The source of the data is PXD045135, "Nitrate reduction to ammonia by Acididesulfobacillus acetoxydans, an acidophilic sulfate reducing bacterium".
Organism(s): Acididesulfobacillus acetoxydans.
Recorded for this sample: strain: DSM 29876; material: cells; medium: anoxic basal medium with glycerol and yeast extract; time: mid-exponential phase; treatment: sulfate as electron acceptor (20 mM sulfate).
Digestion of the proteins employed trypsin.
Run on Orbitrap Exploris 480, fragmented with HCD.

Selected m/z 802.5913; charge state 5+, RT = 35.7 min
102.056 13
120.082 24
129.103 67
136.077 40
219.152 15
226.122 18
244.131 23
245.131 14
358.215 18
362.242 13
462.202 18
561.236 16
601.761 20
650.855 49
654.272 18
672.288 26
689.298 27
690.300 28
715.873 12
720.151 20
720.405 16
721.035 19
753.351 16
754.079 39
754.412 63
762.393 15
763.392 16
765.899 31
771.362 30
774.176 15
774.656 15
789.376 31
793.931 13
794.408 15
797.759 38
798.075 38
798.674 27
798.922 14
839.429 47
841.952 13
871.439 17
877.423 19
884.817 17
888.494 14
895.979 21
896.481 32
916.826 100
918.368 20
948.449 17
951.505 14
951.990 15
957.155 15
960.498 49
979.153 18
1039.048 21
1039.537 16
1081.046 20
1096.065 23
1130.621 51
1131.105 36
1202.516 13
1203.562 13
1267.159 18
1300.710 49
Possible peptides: {"TTEEGTAVPDGGYAQGGDINGVELFTEPDSLGSPVWSKK": 0.60, "anything else": 0.40}
Precursor neutral mass: 4007.920 Da
Peak assignments: 362.242 y3 | 888.494 y8 | 1300.710 y12 | 650.855 y12++ | 765.899 y14++ | 839.429 y15++ | 895.979 y16++ | 960.498 y17++ | 690.300 b7 | 789.376 b8 | 129.103 y1-H2O | 951.505 y17-H2O++ | 951.990 y17-NH3++ | 672.288 b7-H2O | 771.362 b8-H2O | 561.236 int(PDGGYA) | 102.056 imm E | 120.082 imm F | 136.077 imm Y | 896.481 y16++ isotope